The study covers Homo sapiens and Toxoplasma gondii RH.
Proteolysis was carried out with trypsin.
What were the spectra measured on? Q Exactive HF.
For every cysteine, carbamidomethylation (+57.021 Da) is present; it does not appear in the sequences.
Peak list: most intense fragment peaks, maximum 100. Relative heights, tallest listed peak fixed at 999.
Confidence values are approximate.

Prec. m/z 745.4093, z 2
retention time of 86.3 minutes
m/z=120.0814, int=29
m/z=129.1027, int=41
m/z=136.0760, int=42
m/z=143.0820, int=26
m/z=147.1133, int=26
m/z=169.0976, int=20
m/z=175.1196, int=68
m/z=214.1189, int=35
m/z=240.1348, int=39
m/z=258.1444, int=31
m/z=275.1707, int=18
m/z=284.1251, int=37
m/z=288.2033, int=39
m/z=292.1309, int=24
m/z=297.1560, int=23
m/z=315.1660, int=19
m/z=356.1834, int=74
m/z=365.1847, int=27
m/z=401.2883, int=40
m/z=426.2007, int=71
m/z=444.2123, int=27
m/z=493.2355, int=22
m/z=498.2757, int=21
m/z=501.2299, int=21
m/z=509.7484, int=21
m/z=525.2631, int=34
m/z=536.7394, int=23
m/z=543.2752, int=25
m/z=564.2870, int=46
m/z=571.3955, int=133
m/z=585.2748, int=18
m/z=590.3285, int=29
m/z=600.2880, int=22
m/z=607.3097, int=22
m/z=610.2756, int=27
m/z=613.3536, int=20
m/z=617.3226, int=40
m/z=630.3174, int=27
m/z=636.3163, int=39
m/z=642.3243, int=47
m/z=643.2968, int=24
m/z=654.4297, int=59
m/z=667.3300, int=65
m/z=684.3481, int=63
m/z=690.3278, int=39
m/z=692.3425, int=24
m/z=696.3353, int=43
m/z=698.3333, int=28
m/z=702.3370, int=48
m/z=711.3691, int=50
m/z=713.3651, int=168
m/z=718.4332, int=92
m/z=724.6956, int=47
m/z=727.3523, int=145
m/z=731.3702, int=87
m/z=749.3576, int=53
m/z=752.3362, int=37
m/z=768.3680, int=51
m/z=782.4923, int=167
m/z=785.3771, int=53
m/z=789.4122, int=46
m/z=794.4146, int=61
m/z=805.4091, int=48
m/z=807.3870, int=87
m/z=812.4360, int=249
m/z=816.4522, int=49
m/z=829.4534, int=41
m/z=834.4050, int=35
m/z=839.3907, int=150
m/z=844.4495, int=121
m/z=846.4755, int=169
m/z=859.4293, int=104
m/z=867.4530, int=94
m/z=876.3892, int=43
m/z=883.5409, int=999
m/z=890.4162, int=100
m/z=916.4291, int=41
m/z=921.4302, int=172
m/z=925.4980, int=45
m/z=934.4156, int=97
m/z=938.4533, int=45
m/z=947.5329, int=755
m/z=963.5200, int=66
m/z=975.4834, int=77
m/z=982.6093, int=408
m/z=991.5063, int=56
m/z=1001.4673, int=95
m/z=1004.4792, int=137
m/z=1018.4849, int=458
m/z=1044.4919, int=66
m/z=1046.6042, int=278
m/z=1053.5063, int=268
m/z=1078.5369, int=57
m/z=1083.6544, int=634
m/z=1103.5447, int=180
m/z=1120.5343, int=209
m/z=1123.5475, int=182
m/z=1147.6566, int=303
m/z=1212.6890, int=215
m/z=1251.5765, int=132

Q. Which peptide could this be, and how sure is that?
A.
* AAAETVTQM[Oxidation]GLILR - 99%

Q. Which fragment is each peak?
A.
ion	m/z
b2	143.08
y1	175.12
b3	214.12
y2	288.20
y3	401.29
b5-18	426.20
b5	444.21
b6-18	525.26
b6	543.28
y5	571.40
y6-64	654.43
y6	718.43
y7-64	782.49
y7-17	829.45
y8-64	883.54
y8	947.53
y9-64	982.61
y9	1046.60
y10-64	1083.65
y10	1147.66